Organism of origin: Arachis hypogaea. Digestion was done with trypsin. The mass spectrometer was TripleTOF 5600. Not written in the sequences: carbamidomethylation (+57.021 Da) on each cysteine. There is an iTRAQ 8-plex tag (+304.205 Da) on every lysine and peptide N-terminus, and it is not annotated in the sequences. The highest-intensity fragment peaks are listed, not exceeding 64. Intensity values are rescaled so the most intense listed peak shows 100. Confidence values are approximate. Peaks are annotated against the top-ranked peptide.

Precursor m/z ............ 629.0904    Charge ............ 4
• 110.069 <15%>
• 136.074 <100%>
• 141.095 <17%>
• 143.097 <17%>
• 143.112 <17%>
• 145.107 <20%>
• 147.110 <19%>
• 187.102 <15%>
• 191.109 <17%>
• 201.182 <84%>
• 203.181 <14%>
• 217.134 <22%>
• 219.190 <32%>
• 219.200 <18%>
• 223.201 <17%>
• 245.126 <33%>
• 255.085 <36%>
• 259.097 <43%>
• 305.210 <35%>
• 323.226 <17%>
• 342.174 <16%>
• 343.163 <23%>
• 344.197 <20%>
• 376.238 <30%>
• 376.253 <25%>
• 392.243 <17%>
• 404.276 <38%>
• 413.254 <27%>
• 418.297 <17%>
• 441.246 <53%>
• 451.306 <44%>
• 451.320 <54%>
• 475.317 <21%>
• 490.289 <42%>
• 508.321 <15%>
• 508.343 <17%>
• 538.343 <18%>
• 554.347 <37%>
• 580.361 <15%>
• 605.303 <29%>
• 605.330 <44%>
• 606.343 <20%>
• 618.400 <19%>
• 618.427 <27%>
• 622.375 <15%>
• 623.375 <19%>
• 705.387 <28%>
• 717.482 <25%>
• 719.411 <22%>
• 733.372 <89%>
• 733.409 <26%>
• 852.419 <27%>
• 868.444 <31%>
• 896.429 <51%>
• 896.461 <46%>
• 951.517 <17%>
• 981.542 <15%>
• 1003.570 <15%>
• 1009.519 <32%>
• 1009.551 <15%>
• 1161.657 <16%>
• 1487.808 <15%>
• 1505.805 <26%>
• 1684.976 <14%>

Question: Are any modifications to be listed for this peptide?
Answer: No, there is none to report.

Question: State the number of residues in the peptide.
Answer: 17 residues long.

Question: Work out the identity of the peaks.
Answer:
136.074: immonium Y
733.372: b4
451.320: y1
441.246: PPFV internal
896.429: b5
605.330: b3
490.289: b2
305.210: intact tag
1009.519: b6
868.444: a5
705.387: a4
376.253: b1
719.411: y4-H2O
344.197: PFV internal
951.517: y6
508.343: y2
622.375: y3
1487.808: y11-NH3

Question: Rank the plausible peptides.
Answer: ANDQYLPPFVIVDDNGK (prob. 0.99)